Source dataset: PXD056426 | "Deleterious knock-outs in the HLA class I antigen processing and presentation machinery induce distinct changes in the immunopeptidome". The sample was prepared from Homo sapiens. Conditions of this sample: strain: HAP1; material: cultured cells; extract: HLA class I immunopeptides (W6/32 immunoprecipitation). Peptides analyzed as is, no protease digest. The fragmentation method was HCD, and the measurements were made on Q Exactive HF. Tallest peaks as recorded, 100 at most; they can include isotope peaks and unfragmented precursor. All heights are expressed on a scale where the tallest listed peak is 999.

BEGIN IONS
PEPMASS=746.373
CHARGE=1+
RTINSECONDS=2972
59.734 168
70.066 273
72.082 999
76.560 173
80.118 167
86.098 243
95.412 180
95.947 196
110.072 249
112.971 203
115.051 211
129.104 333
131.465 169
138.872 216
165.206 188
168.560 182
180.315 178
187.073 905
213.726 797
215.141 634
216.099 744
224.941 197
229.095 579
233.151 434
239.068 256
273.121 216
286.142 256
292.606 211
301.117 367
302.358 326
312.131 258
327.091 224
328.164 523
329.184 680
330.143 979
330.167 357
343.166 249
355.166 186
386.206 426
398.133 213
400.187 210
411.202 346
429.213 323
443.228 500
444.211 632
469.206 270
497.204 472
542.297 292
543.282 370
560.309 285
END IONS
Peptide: GEVGGNTL
Certainty: 90%
Not ruled out: GEVNNLT 5%
PTMs: none
Elemental formula: C30H51N9O13
Bond coverage: 5 of 7
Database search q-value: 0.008
Residues whose order the peaks leave open: G1-E2, T7-L8
Identified fragments, assuming the first:
| m/z | ion |
|---|---|
| 72.082 | imm(V) |
| 330.143 | int GGNT |
| 187.073 | b(2) |
| 329.184 | y(3)-H2O |
| 215.141 | y(2)-H2O |
| 444.211 | y(5)-NH3 |
| 229.095 | int GGN |
| 328.164 | int VGGN |
| 443.228 | y(5)-H2O |
| 497.204 | b(6)-NH3 |
| 233.151 | y(2) |
| 386.206 | y(4)-H2O |
| 543.282 | y(6)-NH3 |
| 542.297 | y(6)-H2O |
| 560.309 | y(6) |
| 286.142 | b(3) |
| 343.166 | b(4) |
| 86.098 | imm(L/I) |
| 273.121 | int GNT |
| 400.187 | b(5) |